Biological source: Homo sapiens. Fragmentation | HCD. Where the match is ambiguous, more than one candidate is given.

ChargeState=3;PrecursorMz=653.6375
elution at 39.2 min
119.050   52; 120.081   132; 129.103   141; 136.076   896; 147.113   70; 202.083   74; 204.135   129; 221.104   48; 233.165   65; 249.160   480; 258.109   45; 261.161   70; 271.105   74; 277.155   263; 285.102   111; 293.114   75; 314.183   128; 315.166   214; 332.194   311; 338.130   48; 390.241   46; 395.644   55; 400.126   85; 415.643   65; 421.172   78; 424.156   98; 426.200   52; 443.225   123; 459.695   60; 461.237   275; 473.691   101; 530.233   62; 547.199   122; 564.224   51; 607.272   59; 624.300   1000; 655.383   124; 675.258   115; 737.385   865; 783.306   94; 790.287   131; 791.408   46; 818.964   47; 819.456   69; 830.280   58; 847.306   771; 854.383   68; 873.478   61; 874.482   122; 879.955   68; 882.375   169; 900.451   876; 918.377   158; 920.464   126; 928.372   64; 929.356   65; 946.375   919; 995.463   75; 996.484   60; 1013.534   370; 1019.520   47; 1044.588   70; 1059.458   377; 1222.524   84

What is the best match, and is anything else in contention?
M[Oxidation]HDFQDGVLYLYEQGK
Confidence in the match: near certain
Competing matches: none

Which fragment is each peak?
120.081 is immonium F, 129.103 is y1-H2O, 136.076 is immonium Y, 147.113 is y1, 204.135 is y2, 221.104 is b2-CH4SO, 249.160 is int. LY-CO, 258.109 is int. EQ, 277.155 is int. LY, 285.102 is b2, 293.114 is int. YE, 314.183 is y3-H2O, 315.166 is y3-NH3, 332.194 is y3, 338.130 is b5 2+, 390.241 is int. LYL, 395.644 is b6 2+, 400.126 is b3, 415.643 is b7-NH3 2+, 421.172 is int. YEQ, 424.156 is b7 2+, 443.225 is y4-H2O, 461.237 is y4, 473.691 is b8 2+, 530.233 is b9 2+, 547.199 is b4, 607.272 is y5-NH3, 624.300 is y5, 675.258 is b5, 737.385 is y6, 783.306 is b7-CH4SO, 790.287 is b6, 830.280 is b7-NH3, 847.306 is b7, 882.375 is b8-CH4SO, 900.451 is y7, 918.377 is a8, 928.372 is b8-H2O, 929.356 is b8-NH3, 946.375 is b8, 995.463 is b9-CH4SO, 1013.534 is y8, 1059.458 is b9, 1222.524 is b10